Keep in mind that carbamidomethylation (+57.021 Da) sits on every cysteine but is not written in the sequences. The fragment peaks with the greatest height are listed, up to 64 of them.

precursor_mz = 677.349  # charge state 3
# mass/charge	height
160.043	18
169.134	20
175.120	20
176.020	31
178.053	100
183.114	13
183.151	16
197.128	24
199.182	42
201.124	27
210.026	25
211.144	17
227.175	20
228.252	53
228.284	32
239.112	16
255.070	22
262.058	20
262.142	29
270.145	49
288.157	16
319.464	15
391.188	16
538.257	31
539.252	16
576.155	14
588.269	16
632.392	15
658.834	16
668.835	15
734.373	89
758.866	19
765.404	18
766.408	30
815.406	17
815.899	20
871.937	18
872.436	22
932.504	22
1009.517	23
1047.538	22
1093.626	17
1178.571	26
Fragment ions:
| m/z | ion |
|---|---|
| 262.142 | y2 +DK |
| 391.188 | y3 +E |
| 538.257 | y4 +F |
| 734.373 | y6 +PV |
| 932.504 | y8 +VV |
| 1047.538 | y9 +D |
| 1178.571 | y10 +M |
| 758.866 | y13++ +NSH |
| 815.406 | y14++ +L |
| 871.937 | y15++ +L |
| 288.157 | b3 +SSI |
| 270.145 | b3-H2O |
| 588.269 | int. PVFED |
| 872.436 | y15++ isotope |
Matches:
1. SSILLNSHMDVVPVFEDK | 0.99
Mods: none | Theoretical neutral mass: 2029.0190 Da | Explained intensity: 35% | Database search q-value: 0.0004 | Residues the ladder does not order: S1-I3, N6-H8, P13-V14, D17-K18

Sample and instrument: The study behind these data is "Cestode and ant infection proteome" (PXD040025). The sample was sourced from Temnothorax nylanderi. Digestion protease: trypsin. Instrument and fragmentation method: Q Exactive HF, HCD.